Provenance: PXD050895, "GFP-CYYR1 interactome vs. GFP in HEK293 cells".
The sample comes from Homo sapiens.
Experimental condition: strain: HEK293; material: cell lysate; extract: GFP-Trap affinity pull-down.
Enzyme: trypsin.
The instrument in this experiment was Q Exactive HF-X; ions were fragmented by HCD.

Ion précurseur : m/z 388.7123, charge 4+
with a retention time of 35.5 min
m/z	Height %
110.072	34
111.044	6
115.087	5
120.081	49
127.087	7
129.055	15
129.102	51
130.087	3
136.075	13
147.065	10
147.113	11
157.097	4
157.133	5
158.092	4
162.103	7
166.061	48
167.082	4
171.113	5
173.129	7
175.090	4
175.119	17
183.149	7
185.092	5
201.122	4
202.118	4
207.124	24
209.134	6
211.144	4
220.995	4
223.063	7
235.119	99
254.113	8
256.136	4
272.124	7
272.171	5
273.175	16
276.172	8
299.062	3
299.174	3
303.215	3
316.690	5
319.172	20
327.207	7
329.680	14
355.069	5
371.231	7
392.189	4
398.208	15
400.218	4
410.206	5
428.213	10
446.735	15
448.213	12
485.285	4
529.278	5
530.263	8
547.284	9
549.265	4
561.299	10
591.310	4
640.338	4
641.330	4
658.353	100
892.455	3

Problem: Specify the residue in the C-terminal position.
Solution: R, arginine.

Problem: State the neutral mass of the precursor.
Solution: In daltons, 1550.820, from (m/z − 1.00728) × 4.

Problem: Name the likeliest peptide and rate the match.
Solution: FKPSSLPHPLEGSR
Probability correct: 0.99
Other possibilities: none close

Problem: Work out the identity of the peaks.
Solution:
y1 +R: 175.119
y3 +GS: 319.172
y4 +E: 448.213
y5 +L: 561.299
y6 +P: 658.353
y6^2: 329.680
y7^2 +H: 398.208
y8 +P: 892.455
y8^2: 446.735
b2 +FK: 276.172
b5 +PSS: 547.284
y1-NH3: 158.092
y6-H2O: 640.338
y6-NH3: 641.330
b5-H2O: 529.278
b5-NH3: 530.263
internal PS-CO: 157.097
internal PS-H2O: 167.082
internal SL-CO: 173.129
internal LP-CO: 183.149
internal PS: 185.092
internal SL: 201.122
internal PH-CO: 207.124
internal LP: 211.144
internal PH: 235.119
internal PSS-H2O: 254.113
internal PSS: 272.124
internal KPSS: 400.218
imm(H): 110.072
imm(F): 120.081